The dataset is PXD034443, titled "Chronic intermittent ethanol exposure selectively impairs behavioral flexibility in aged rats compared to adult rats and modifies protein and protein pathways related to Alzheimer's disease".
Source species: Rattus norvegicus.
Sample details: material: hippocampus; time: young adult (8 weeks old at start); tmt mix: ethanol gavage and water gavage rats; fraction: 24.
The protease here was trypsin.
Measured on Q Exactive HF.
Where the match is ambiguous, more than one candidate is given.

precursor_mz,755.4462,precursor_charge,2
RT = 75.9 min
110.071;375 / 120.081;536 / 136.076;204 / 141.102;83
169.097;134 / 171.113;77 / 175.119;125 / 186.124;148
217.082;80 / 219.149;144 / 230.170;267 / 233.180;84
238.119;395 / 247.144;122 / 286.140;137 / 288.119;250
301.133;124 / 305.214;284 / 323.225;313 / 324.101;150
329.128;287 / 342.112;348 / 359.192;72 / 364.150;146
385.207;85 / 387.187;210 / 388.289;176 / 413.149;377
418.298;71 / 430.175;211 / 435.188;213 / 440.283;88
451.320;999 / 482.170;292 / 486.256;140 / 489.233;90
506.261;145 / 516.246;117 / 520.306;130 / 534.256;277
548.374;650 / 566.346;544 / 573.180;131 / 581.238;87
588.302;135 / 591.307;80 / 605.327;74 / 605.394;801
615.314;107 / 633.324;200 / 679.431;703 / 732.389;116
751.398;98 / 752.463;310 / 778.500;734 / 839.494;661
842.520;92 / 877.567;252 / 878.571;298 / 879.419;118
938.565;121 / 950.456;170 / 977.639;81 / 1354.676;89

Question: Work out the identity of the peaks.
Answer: 451.320 = y1 | 566.346 = y2 | 679.431 = y3 | 778.500 = y4 | 877.567 = y5 | 247.144 = b2 | 534.256 = b5 | 633.324 = b6 | 732.389 = b7 | 516.246 = b5-18 | 615.314 = b6-18 | 219.149 = a2 | 506.261 = a5 | 605.327 = a6 | 286.140 = int. DAV | 288.119 = int. TDA | 364.150 = int. FTD | 385.207 = int. DAVV | 387.187 = int. TDAV | 435.188 = int. FTDA | 120.081 = Imm-F | 305.214 = tag ion

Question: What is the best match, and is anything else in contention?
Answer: VFTDAVVVLDK[TMTpro]
Est. probability: 99%
Close rivals: none

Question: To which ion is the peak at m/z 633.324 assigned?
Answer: m/z 633.324 = b6; the first 6 residues (VFTDAV), charge 1+.

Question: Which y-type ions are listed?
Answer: y1, y2, y3, y4 and y5.

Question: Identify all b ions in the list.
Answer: b2, b5, b6 and b7.

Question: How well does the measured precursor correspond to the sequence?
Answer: With a calculated m/z of 755.4460, the error comes to +0.2 ppm.